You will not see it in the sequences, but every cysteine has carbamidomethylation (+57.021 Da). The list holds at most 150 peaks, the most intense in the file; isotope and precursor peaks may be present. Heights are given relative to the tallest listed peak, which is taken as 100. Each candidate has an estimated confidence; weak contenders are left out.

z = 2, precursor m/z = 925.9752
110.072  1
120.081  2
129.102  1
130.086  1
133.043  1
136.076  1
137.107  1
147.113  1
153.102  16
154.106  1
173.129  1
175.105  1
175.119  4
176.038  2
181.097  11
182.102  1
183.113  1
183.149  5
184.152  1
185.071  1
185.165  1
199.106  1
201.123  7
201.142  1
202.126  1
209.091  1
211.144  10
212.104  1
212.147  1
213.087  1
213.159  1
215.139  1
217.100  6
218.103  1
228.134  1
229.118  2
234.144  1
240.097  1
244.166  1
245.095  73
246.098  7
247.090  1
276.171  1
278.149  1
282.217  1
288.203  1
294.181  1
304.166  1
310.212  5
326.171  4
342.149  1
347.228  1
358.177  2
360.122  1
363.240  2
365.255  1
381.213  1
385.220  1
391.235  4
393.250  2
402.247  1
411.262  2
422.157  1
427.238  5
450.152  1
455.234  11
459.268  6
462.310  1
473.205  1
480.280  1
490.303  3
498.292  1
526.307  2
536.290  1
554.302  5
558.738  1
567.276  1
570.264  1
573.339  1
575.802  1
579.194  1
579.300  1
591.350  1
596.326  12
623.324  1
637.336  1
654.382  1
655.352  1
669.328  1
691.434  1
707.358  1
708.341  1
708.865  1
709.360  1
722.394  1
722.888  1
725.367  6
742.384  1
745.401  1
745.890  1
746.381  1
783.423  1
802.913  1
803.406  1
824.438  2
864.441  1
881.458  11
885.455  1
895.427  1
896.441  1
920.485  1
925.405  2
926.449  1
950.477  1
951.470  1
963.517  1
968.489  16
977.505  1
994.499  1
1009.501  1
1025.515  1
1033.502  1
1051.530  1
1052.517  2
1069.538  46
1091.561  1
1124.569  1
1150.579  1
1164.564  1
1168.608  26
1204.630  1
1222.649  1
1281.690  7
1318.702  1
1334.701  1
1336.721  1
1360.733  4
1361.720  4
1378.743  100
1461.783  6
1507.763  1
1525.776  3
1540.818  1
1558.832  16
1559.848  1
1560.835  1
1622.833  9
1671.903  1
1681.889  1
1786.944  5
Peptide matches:
#1 DIPM(ox)PLVTSGVEHGNLR: very strong, 99%
Elemental formula: C79H131N23O26S | Error: +0.1 ppm | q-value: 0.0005 | Order not shown by the fragments: D1-I2
Peak annotations: imm H (110.072), y1 (175.119), int. IP-CO (183.149), int. IP-CO 13C (184.152), int. LV-CO (185.165), a2 (201.123), a2 13C (202.126), int. IP (211.144), int. IP 13C (212.147), int. LV (213.159), int. PM(ox)-CO (217.100), int. PM(ox)-CO 13C (218.103), int. NL (228.134), b2 (229.118), int. PM(ox) (245.095), int. PM(ox) 13C (246.098), y2 (288.203), int. PLV (310.212), b3 (326.171), int. PM(ox)P (342.149), int. IPM(ox) (358.177), y3-NH3 (385.220), y3 (402.247), int. PLVT (411.262), int. IPM(ox)P (455.234), y4 (459.268), b4 (473.205), int. PLVTS (498.292), int. PM(ox)PLV (554.302), b5 (570.264), y11-H2O^2 (575.802), y5-NH3 (579.300), y5 (596.326), int. PM(ox)PLVT (655.352), y6-H2O (707.358), y6-NH3 (708.341), y6 (725.367), y15-H2O^2 (802.913), y7 (824.438), y8 (881.458), y9-H2O (950.477), y9-NH3 (951.470), b10-CH4SO (963.517), y9 (968.489), b10-H2O (1009.501), y10-H2O (1051.530), y10-NH3 (1052.517), y10 (1069.538), y11 (1168.608), y12 (1281.690), y13-H2O (1360.733), y13 (1378.743), y14-CH4SO (1461.783), y14-H2O (1507.763), y14 (1525.776), y15-CH4SO (1558.832), y15-CH4SO 13C (1559.848), y15 (1622.833)

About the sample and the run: Organisms in this study: Spodoptera frugiperda and Trichoplusia ni. Cleaved with trypsin. Where isotope peaks gave a fragment's charge, it was converted to its singly charged m/z.